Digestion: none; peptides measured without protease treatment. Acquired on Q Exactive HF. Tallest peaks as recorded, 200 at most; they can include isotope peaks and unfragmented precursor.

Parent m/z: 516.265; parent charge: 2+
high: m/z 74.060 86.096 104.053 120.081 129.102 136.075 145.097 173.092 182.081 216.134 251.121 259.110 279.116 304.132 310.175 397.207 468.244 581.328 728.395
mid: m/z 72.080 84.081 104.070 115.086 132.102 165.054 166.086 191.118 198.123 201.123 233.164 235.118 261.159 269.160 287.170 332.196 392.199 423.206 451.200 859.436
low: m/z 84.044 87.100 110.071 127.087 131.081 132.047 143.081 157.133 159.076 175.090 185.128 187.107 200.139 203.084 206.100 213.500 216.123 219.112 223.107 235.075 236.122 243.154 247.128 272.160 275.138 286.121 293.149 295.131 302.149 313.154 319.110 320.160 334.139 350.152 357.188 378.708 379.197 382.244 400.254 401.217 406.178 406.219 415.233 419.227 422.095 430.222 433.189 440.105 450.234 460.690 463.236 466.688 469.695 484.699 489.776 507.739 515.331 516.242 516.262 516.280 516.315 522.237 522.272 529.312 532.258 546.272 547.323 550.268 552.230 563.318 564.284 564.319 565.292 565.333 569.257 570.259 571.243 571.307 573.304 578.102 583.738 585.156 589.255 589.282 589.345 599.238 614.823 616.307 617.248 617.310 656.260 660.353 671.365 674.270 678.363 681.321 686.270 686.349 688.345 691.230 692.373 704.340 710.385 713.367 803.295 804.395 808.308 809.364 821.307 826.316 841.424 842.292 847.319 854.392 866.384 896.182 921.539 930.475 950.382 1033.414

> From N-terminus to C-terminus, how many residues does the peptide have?
Residue count: 9.

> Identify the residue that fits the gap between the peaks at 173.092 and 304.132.
The spacing comes out at 131.040. That corresponds to methionine (M), residue mass 131.040.

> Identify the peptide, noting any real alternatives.
TAMFIASKY, probability 99%

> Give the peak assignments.
b2 (173.092) | a2 (145.097) | Imm-M (104.053) | Imm-L/I (86.096) | internal-SK (216.134) | Imm-F (120.081) | y5 (581.328) | y4 (468.244) | internal-MF-CO (251.121) | y6 (728.395) | y1 (182.081) | b3 (304.132) | internal-MF (279.116) | y2 (310.175) | a1 (74.060) | y3 (397.207) | Imm-Y (136.075) | Imm-K-NH3 (84.081) | internal-ASK (287.170) | y7 (859.436) | internal-MFI (392.199) | internal-FI-CO (233.164) | internal-FI (261.159) | internal-SK-H2O (198.123) | b4 (451.200) | a4 (423.206) | internal-ASK-H2O (269.160) | internal-FIA (332.196) | internal-IASK (400.254) | b3-H2O (286.121) | internal-FIAS (419.227) | internal-AS (159.076) | internal-IA (185.128) | internal-AMFI (463.236) | internal-IA-CO (157.133) | internal-AS-CO (131.081) | internal-AMF (350.152) | internal-IAS (272.160) | internal-AM (203.084) | y4-H2O (450.234) | b4-H2O (433.189) | internal-AM-CO (175.090) | y3-H2O (379.197) | y7++ (430.222) | y2-NH3 (293.149) | Imm-L/I isotope (87.100) | y5-H2O (563.318) | b5 (564.284) | y7-H2O (841.424) | y8 (930.475) | y6-H2O (710.385) | parent++ (516.262) | b5-H2O (546.272) | b7-H2O (704.340) | b5 isotope (565.292) | y5-H2O isotope (564.319)

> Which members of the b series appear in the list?
b2, b3, b4 and b5.

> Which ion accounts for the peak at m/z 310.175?
The signal at m/z 310.175 is annotated y2: the last 2 residues (KY), charge 1+.